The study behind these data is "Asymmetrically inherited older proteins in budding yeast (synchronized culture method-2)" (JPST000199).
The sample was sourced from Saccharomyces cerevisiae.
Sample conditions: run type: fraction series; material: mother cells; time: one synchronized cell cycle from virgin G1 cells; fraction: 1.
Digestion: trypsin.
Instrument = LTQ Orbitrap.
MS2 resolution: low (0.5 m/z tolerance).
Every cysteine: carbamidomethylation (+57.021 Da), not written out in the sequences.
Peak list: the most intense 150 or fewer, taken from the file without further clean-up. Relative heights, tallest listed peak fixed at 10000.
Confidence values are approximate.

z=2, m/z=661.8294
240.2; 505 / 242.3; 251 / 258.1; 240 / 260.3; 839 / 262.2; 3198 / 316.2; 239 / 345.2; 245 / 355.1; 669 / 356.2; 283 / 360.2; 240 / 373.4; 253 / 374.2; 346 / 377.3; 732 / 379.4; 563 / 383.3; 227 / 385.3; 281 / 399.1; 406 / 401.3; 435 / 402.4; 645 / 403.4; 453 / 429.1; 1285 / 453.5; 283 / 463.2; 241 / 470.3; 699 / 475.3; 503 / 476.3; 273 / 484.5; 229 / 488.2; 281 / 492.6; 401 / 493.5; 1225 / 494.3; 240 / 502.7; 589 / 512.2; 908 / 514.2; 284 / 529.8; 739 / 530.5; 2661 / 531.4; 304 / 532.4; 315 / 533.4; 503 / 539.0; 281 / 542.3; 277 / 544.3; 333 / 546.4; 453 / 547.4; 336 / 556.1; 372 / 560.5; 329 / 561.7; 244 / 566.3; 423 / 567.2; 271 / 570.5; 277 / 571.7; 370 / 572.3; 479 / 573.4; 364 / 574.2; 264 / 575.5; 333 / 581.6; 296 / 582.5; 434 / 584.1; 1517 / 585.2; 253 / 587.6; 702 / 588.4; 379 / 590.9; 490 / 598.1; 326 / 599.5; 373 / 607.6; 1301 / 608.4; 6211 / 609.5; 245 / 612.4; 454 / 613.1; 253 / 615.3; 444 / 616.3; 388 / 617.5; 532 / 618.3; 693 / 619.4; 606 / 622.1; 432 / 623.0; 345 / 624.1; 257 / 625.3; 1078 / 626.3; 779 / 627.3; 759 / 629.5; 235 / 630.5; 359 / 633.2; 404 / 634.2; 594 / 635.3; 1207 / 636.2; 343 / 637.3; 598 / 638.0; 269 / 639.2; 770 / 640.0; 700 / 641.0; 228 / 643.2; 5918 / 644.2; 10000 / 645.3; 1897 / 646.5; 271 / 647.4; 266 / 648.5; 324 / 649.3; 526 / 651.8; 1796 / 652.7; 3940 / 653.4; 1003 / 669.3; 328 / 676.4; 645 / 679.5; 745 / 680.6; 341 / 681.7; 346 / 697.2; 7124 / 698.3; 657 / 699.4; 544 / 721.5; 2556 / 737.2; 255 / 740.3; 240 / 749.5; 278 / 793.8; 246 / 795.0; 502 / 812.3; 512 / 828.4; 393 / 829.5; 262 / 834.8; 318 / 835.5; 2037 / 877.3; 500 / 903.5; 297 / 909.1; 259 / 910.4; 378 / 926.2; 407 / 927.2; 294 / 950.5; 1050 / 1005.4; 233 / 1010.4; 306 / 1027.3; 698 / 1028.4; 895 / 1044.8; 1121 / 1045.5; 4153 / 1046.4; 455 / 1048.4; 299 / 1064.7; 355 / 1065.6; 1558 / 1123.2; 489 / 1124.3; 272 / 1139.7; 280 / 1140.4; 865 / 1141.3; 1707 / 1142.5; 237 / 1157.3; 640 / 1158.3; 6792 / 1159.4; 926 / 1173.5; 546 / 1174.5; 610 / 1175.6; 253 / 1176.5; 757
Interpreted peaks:
- 240.2: b2-18
- 258.1: b2
- 345.2: a3
- 379.4: y3
- 470.3: b4-18
- 488.2: b4
- 493.5: y4
- 608.4: y5
- 609.5: y5 iso1
- 652.7: precursor-18^2
- 697.2: b6-18
- 721.5: y6
- 835.5: y7
- 950.5: y8
- 1065.6: y9
Best match: EQDDNIDNLIK(+6) 0.99
Modifications: a heavy SILAC label on K11 | Formula: C48[13C]6H89N15O23 | Precursor error: -1.1 ppm | Intensity explained: 23% | Source protein: Ubiquitin carboxyl-terminal hydrolase 13 (UBP13, P38187) | Location: 684-694 | Species: Saccharomyces cerevisiae | Neutral mass: 1321.644 Da